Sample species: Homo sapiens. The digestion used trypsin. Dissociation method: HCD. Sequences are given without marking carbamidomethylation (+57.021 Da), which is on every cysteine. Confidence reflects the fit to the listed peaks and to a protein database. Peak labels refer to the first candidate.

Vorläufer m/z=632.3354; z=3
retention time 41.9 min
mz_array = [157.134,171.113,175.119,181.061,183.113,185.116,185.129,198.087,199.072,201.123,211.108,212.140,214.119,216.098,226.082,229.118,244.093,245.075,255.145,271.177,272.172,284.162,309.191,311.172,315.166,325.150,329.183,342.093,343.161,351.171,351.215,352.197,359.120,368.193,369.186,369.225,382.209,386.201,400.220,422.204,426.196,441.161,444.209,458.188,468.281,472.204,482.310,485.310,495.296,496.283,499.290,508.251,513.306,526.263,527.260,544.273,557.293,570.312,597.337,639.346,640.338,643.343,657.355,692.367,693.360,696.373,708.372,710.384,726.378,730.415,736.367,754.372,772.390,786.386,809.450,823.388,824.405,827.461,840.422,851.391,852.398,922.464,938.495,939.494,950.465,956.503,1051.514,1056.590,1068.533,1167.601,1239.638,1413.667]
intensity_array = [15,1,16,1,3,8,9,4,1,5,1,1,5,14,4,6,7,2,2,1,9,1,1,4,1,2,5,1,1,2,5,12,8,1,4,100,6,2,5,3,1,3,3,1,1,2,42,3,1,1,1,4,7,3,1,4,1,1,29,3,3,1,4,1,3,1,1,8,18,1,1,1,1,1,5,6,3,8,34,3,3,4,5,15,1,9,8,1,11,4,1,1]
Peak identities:
369.23,y3
482.31,y4
840.42,y7
597.34,y5
726.38,y6
175.12,y1
939.49,y8
157.13,a2
216.10,int SQ
352.20,y3-NH3
1068.53,y9
185.13,b2
956.50,b10
272.17,y2
185.12,y3++
359.12,int NED
827.46,b9
710.38,b8-H2O
1051.51,y9-NH3
244.09,int NE
513.31,b5
823.39,y7-NH3
229.12,int VE
382.21,b4-H2O
351.22,y3-H2O
329.18,int LSQ
214.12,int VN
400.22,b4
201.12,int LS
809.45,b9-H2O
938.50,b10-H2O
226.08,int NE-H2O
657.36,b7
311.17,int LSQ-H2O
922.46,y8-NH3
198.09,int SQ-H2O
1167.60,y10
640.34,b7-NH3
485.31,a5
639.35,b7-H2O
183.11,int LS-H2O
526.26,y9-NH3++
245.08,int ED
472.20,int EVNE
255.15,y2-NH3
386.20,int SQLG
325.15,int EVN-H2O
211.11,int VE-H2O
495.30,b5-H2O
315.17,int GSAV
708.37,y6-H2O
171.11,int LG
343.16,int EVN
458.19,int VNED
496.28,b5-NH3
Potential peptides:
1. ALSQLGSAVEVNEDIPPR (confidence 0.99)
Elemental formula: C81H135N23O29 | Calculated monoisotopic mass: 1893.9796 Da | Cleavages seen: 14 of 17 | Protein match: STAM-binding protein (STAMBP, O95630) | Residues: 17-34 | Neutral mass: 1893.984 Da